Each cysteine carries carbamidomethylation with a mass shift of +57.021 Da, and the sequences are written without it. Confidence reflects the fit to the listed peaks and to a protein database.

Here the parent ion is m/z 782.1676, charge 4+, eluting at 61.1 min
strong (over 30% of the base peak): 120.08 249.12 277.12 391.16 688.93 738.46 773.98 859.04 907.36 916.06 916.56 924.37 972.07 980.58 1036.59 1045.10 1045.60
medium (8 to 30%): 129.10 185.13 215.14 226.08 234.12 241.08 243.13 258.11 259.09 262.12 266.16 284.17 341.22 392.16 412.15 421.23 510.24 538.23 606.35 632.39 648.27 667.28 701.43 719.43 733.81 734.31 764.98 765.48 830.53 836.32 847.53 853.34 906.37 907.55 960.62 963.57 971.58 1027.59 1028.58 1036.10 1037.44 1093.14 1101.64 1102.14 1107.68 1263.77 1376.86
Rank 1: FENFEDAALEENGLAVIGVFLKLGKHHK
How sure: very high
Modifications: none; Chemical formula: C144H221N37O41; Source protein: Carbonic anhydrase 5B, mitochondrial (CA5B, Q9Y2D0); Location: 164-191; Observed mass: 3124.641 Da; Order not fixed by the main ion series: F1-E2, D6-A7, G18-V19, G24-K25, H27-K28
Identified fragments:
m/z 284.17: y2
m/z 421.23: y3
m/z 606.35: y5
m/z 719.43: y6
m/z 847.53: y7
m/z 960.62: y8
m/z 1107.68: y9
m/z 1263.77: y11
m/z 632.39: y11++
m/z 1376.86: y12
m/z 688.93: y12++
m/z 738.46: y13++
m/z 773.98: y14++
m/z 830.53: y15++
m/z 859.04: y16++
m/z 916.06: y17++
m/z 980.58: y18++
m/z 1045.10: y19++
m/z 1101.64: y20++
m/z 277.12: b2
m/z 391.16: b3
m/z 538.23: b4
m/z 667.28: b5
m/z 853.34: b7
m/z 924.37: b8
m/z 129.10: y1-H2O
m/z 266.16: y2-H2O
m/z 907.55: y17-NH3++
m/z 971.58: y18-H2O++
m/z 972.07: y18-NH3++
m/z 1036.10: y19-H2O++
m/z 1036.59: y19-NH3++
m/z 1093.14: y20-NH3++
m/z 836.32: b7-NH3
m/z 906.37: b8-H2O
m/z 907.36: b8-NH3
m/z 249.12: a2
m/z 510.24: a4
m/z 185.13: int AL
m/z 215.14: int LE-CO
m/z 234.12: int NF-CO
m/z 241.08: int EE-H2O
m/z 243.13: int LE
m/z 258.11: int DAA
m/z 259.09: int EE
m/z 262.12: int NF
m/z 341.22: int GLAV
m/z 120.08: imm F
m/z 916.56: y17++ iso1
m/z 1045.60: y19++ iso1
m/z 1102.14: y20++ iso1

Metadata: The sample is from Homo sapiens. Proteolytic enzyme: trypsin. Peptides were fragmented with HCD.